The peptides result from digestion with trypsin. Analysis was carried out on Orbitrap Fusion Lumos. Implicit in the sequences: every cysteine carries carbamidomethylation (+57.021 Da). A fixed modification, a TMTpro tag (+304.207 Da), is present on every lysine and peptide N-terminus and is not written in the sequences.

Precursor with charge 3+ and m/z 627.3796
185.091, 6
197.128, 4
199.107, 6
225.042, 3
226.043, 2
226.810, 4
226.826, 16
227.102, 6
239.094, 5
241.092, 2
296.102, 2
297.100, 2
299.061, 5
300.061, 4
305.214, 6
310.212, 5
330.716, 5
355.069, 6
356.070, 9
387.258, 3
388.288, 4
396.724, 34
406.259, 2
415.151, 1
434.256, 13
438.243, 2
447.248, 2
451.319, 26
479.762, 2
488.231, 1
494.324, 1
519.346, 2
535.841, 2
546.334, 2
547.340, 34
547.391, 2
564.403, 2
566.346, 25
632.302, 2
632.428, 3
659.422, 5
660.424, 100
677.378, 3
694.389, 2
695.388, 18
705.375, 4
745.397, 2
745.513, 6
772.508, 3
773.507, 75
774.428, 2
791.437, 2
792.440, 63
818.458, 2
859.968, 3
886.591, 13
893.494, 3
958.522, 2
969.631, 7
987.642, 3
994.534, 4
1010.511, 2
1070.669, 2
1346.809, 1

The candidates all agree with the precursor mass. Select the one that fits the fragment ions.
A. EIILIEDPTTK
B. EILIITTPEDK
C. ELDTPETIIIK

It's B: EILIITTPEDK. Matches among the b and y ions: 7 for A, 14 for B and 4 for C.

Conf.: 0.99
Identified fragments: b3+ 660.424; b4+ 773.507; y4+ 792.440; y4++ 396.724; b2+ 547.340; y1+ 451.319; y2+ 566.346; y3+ 695.388; b1+ 434.256; b5+ 886.591; b6-H2O+ 969.631; a4+ 745.513; intact tag 305.214; int. TP 199.107; int. PE 227.102; y6+ 994.534; y5+ 893.494; y3-H2O+ 677.378; a3+ 632.428; b6+ 987.642; y5++ 447.248; y4-H2O+ 774.428; a2+ 519.346; y5-H2O++ 438.243; a1+ 406.259; b7-H2O+ 1070.669